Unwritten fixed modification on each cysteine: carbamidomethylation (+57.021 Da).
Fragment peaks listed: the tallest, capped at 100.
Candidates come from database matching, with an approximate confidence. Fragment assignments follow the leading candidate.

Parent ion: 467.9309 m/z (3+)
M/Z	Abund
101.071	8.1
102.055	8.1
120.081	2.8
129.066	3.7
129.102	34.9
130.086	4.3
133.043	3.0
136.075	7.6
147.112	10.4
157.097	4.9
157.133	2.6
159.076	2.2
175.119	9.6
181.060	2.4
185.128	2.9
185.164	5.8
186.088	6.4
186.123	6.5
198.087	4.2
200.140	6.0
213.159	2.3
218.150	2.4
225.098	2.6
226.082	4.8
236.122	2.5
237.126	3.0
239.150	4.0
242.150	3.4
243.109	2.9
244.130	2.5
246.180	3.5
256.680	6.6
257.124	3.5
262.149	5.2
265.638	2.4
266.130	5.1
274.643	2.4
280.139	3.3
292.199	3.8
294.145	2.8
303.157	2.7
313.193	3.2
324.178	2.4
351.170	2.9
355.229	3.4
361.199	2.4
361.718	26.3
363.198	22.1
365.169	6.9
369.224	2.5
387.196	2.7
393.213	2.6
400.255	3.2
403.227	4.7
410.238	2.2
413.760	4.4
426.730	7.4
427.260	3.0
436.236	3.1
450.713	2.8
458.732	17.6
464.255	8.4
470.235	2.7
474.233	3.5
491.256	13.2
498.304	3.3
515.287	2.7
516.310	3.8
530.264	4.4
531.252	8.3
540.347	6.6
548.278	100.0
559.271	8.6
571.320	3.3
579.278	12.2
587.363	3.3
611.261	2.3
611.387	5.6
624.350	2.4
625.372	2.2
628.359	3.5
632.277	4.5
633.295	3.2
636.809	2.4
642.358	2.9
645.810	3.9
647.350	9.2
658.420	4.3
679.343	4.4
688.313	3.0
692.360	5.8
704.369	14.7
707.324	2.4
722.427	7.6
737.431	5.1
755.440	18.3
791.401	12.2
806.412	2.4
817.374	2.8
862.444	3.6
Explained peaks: 101.071: immonium Q, 129.102: internal GV-CO, 157.097: internal GV, 157.133: internal LA-CO, 159.076: internal AS, 175.119: y1, 185.128: internal LA, 186.088: internal GQ, 186.123: b2, 237.126: y4-H2O++, 242.150: internal QL, 244.130: internal SGV, 262.149: y2, 265.638: y5-H2O++, 266.130: y5-NH3++, 274.643: y5++, 324.178: y6++, 363.198: y3, 387.196: y8-H2O++, 410.238: b4-NH3, 474.233: y4-NH3, 491.256: y4, 530.264: y5-H2O, 531.252: y5-NH3, 540.347: b5, 548.278: y5, 611.387: b6, 647.350: y6, 704.369: y7, 737.431: b8-H2O, 755.440: b8, 791.401: y8, 862.444: y9
Call: GKQLLASGVGQTSR (prob. 98%)
Mods: none | Molecular formula: C58H104N20O20 | Theoretical neutral mass: 1400.7736 Da | Mass error: -1.9 ppm | Share of listed intensity explained: 52% | Cleavages seen: 10 of 13 | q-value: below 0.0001
Likely interfering peptide: QNLDAM(+15.99)VK (2+), giving 147.112: y1, 243.109: b2, 246.180: y2, 464.255: y4, 579.278: y5, 692.360: y6, 806.412: y7

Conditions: Enzyme: trypsin. Which instrument and fragmentation? Orbitrap Exploris 480 and HCD.